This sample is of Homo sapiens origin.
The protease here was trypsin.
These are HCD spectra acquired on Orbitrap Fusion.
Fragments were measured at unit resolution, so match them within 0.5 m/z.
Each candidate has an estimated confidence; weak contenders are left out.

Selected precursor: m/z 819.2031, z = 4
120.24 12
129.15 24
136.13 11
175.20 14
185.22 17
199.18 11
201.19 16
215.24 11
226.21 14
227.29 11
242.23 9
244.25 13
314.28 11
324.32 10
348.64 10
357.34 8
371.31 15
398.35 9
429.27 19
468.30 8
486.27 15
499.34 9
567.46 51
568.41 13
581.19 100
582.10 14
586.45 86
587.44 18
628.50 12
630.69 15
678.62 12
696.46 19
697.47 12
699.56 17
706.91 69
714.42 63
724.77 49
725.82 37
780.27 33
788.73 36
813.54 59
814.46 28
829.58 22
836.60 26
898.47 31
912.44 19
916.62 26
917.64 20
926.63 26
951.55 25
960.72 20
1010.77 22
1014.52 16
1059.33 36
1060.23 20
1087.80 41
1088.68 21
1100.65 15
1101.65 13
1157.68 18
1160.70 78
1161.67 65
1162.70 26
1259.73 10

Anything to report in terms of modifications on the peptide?
No modifications to list.

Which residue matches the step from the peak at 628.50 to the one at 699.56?
The residue matching the gap of 71.06 is alanine (A), residue mass 71.04.

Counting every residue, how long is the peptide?
30 amino acid residues.

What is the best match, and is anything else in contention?
ITMKELISLAGPTDDIQSTVPQVHALNILR (0.99)

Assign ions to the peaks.
175.20 (y1), 201.19 (y3++), 628.50 (y5), 699.56 (y6), 836.60 (y7), 1160.70 (y10), 581.19 (y10++), 1259.73 (y11), 630.69 (y11++), 724.77 (y13++), 788.73 (y14++), 1010.77 (y18++), 1059.33 (y19++), 1087.80 (y20++), 215.24 (b2), 829.58 (b7), 916.62 (b8), 1100.65 (b10), 1157.68 (b11), 678.62 (b13++), 586.45 (b5-NH3), 587.44 (b5-NH3 isotope), 1101.65 (b10 isotope), 1161.67 (y10 isotope)

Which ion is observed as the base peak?
Peak at m/z 581.19, assigned y10++: the last 10 residues (PQVHALNILR), charge 2+.